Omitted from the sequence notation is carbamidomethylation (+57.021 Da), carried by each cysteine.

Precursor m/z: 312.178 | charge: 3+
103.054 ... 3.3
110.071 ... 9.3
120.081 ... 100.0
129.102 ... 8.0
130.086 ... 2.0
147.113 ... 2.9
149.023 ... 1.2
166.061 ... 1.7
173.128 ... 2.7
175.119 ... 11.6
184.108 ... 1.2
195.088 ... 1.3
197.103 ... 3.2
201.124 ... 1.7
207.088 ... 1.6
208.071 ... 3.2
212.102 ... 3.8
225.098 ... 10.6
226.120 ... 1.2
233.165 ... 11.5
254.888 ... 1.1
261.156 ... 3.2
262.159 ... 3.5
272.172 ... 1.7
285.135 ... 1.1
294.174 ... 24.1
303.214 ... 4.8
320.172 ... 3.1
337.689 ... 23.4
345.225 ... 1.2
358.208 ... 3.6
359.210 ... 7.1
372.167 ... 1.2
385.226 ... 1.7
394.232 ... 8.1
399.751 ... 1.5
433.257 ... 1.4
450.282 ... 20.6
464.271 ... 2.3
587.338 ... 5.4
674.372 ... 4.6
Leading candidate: FLSHFKR [99%]
Mods: none
Explained intensity: 82%
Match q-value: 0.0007
Protein match: Protein flightless-1 homolog (Flii, Q9JJ28)
Protein's organism: Mus musculus
Precursor neutral mass: 933.512 Da
Stretches of unproven order: none
Peak identities:
103.054 ... 3.3 none
110.071 ... 9.3 immonium H
120.081 ... 100.0 immonium F
129.102 ... 8.0 none
130.086 ... 2.0 none
147.113 ... 2.9 none
149.023 ... 1.2 none
166.061 ... 1.7 none
173.128 ... 2.7 int LS-CO
175.119 ... 11.6 y1+
184.108 ... 1.2 none
195.088 ... 1.3 none
197.103 ... 3.2 int SH-CO
201.124 ... 1.7 int LS
207.088 ... 1.6 int SH-H2O
208.071 ... 3.2 none
212.102 ... 3.8 none
225.098 ... 10.6 int SH
226.120 ... 1.2 none
233.165 ... 11.5 a2+
254.888 ... 1.1 none
261.156 ... 3.2 b2+
262.159 ... 3.5 none
272.172 ... 1.7 none
285.135 ... 1.1 int HF
294.174 ... 24.1 y4++
303.214 ... 4.8 y2+
320.172 ... 3.1 none
337.689 ... 23.4 y5++
345.225 ... 1.2 none
358.208 ... 3.6 none
359.210 ... 7.1 none
372.167 ... 1.2 int SHF
385.226 ... 1.7 y6-H2O++
394.232 ... 8.1 y6++
399.751 ... 1.5 none
433.257 ... 1.4 y3-NH3+
450.282 ... 20.6 y3+
464.271 ... 2.3 none
587.338 ... 5.4 y4+
674.372 ... 4.6 y5+

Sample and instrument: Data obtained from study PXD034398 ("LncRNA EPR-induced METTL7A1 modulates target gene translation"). The sample under study is from Mus musculus. Digested with trypsin. Instrument used: Q Exactive.